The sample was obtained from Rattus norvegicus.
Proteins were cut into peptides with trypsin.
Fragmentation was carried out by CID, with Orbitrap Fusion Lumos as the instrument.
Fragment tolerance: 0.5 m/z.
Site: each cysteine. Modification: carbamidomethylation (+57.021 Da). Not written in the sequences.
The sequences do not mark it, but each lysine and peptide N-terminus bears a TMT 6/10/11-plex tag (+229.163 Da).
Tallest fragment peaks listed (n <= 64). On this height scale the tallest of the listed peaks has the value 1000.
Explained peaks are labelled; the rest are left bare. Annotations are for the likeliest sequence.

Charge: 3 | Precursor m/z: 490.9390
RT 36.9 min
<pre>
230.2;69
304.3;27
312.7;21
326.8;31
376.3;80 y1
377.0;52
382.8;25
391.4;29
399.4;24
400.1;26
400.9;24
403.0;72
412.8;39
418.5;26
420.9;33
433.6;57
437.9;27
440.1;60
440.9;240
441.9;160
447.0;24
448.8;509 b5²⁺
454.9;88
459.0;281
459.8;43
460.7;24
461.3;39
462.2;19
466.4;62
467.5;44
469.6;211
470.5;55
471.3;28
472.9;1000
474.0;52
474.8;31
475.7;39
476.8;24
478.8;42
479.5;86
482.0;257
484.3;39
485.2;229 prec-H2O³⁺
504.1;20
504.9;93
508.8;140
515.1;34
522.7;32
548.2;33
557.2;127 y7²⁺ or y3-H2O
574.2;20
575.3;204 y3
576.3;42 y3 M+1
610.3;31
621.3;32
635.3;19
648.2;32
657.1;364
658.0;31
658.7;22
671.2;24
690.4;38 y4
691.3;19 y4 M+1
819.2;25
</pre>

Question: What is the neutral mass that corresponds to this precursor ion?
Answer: 1469.795 Da, which is the difference m/z − 1.00728 multiplied by 3.

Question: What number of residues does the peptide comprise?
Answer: 8 amino acid residues.

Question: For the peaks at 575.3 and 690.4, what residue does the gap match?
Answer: A difference of 115.1 is observed; it matches aspartate (D), residue mass 115.0.

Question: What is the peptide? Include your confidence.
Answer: ERHEDAQK - confident

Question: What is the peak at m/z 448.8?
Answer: The peak at m/z 448.8 is assigned to b5²⁺, which represents the first 5 residues (ERHED), charge 2+.

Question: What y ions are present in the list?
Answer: y1, y3 and y4.

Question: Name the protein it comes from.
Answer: Polyadenylate-binding protein 1 (Pabpc1, Q9EPH8), residues 239 to 246; the same sequence is also encoded elsewhere (other genes: 1).